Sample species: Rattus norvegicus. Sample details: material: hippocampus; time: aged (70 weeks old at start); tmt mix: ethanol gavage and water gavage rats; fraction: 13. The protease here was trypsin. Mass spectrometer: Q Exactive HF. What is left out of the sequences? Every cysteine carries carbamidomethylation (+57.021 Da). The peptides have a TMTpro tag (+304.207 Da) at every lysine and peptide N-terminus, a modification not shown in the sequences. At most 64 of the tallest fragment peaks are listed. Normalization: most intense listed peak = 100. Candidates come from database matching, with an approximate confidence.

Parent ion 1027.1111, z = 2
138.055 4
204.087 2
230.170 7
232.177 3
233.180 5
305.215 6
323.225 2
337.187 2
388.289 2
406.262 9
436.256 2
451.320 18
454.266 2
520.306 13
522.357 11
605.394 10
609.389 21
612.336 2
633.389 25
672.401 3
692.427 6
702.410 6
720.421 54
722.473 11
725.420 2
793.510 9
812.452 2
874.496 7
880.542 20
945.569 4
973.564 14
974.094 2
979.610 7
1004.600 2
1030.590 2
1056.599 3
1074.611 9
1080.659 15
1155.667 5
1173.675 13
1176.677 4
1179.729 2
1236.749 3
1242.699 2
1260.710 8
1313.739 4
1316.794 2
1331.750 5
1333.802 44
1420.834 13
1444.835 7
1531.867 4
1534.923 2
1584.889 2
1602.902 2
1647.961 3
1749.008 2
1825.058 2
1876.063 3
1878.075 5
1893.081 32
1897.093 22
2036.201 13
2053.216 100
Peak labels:
- 305.215: intact tag
- 406.262: b1
- 451.320: y1
- 454.266: int(PGVTV)
- 520.306: b2
- 522.357: y2
- 605.394: a3
- 609.389: y3
- 633.389: b3
- 692.427: a4
- 702.410: b4-H2O
- 720.421: b4
- 722.473: y4
- 793.510: y5
- 874.496: b6
- 880.542: y6
- 945.569: a7
- 973.564: b7
- 979.610: y7
- 1056.599: b8-H2O
- 1074.611: b8
- 1080.659: y8
- 1155.667: b9-H2O
- 1173.675: b9
- 1179.729: y9
- 1236.749: y10
- 1242.699: b10-H2O
- 1260.710: b10
- 1313.739: b11-H2O
- 1331.750: b11
- 1333.802: y11
- 1420.834: y12
- 1444.835: b12
- 1531.867: b13
- 1584.889: b14-H2O
- 1602.902: b14
- 1647.961: y14
- 2053.216: prec
Proposed peptide: TNLSPGVTVSALSAK
Reliability: firm, 99%
Could also be: none close
PTMs: only the fixed ones
Chemical formula: C78[13C]14H159N19[15N]4O28
Calculated monoisotopic mass: 2052.2076 Da
Precursor mass error: +0.0 ppm
Backbone bonds with an ion: 14 of 14
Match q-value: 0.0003
Protein: Mitochondrial antiviral-signaling protein (Mavs, Q66HG9)
Position in protein: 235-249